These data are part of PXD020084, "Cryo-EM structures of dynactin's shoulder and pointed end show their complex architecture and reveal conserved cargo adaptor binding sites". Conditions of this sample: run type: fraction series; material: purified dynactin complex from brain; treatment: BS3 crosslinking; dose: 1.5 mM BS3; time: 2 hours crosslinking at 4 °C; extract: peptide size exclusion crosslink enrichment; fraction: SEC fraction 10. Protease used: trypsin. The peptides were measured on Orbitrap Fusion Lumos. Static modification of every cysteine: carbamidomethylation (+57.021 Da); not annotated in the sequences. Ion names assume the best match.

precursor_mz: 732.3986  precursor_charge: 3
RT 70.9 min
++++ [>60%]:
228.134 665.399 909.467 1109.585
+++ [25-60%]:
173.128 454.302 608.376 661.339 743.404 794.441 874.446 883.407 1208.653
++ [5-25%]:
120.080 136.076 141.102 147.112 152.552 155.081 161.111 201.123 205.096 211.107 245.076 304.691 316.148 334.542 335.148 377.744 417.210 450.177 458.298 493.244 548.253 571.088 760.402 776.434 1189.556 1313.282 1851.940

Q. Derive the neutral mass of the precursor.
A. 2194.174 Da = 3 × (m/z − 1.00728).

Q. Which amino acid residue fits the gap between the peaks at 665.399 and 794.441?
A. The interval measures 129.042 and matches glutamate (E), residue mass 129.043.

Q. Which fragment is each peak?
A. 147.112 is y1+ +K | 454.302 is y4+ +PPI | 608.376 is y6+ +PG | 304.691 is y6++ | 665.399 is y7+ +G | 794.441 is y8+ +E | 909.467 is y9+ +D | 1109.585 is y11+ +SL | 1208.653 is y12+ +V | 228.134 is b2+ +LN | 743.404 is b7+ | 874.446 is b8+ +M | 776.434 is y8-H2O+ | 1851.940 is y18-NH3+ | 211.107 is b2-NH3+ | 155.081 is int(GP) | 173.128 is int(SL-CO) | 201.123 is int(SL) | 245.076 is int(DE) | 316.148 is int(SLD) | 417.210 is int(PATF) | 493.244 is int(TFML) | 548.253 is int(PATFM) | 661.339 is int(PATFML) | 120.080 is imm. F

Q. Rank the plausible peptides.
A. LNVPATFMLVSLDEGPGPPIK, 0.99

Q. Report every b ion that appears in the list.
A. b2, b7 and b8.